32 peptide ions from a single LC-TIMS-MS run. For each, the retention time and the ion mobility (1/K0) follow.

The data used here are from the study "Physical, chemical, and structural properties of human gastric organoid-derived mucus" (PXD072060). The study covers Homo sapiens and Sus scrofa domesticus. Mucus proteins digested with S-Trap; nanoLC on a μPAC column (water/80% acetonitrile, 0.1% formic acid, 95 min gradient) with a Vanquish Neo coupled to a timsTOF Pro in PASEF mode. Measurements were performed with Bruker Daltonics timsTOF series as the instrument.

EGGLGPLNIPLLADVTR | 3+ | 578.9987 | 68.8 min | 0.825
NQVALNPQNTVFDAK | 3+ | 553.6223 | 33.9 min | 0.799
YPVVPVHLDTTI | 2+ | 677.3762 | 47.7 min | 0.934
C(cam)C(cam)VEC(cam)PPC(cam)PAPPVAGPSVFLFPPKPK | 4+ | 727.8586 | 53.7 min | 0.971
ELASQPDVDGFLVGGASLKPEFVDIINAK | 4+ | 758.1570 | 68.5 min | 0.967
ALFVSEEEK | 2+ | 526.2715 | 21.3 min | 0.851
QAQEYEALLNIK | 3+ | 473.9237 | 40.9 min | 0.741
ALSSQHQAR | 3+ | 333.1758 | 1.9 min | 0.676
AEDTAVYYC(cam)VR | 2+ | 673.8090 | 23.7 min | 0.900
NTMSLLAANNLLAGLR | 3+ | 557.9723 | 62.3 min | 0.804
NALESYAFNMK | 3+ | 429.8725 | 36.9 min | 0.720
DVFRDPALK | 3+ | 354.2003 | 23.8 min | 0.667
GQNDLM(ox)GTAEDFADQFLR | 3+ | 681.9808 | 71.0 min | 0.881
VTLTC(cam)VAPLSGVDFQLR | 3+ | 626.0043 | 56.2 min | 0.897
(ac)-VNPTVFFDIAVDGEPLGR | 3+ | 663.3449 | 75.9 min | 0.933
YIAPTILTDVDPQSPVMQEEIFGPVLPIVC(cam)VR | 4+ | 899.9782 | 79.1 min | 1.038
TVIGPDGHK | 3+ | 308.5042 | 6.0 min | 0.654
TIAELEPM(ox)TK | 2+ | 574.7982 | 27.4 min | 0.831
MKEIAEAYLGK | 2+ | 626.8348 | 26.4 min | 0.924
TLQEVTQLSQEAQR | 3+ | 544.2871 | 31.2 min | 0.791
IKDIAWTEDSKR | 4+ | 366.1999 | 20.2 min | 0.689
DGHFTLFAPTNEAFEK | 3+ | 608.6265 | 44.9 min | 0.796
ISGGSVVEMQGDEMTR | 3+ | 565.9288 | 28.3 min | 0.777
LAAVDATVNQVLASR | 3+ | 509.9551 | 43.5 min | 0.773
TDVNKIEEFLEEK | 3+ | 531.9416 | 45.5 min | 0.774
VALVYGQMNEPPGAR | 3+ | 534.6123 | 31.5 min | 0.834
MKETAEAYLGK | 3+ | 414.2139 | 19.1 min | 0.758
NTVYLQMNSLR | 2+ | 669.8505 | 33.8 min | 0.912
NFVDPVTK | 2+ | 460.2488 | 20.1 min | 0.763
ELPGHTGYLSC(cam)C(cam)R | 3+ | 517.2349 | 21.9 min | 0.768
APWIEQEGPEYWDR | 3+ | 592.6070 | 43.3 min | 0.768
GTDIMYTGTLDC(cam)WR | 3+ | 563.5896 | 43.5 min | 0.773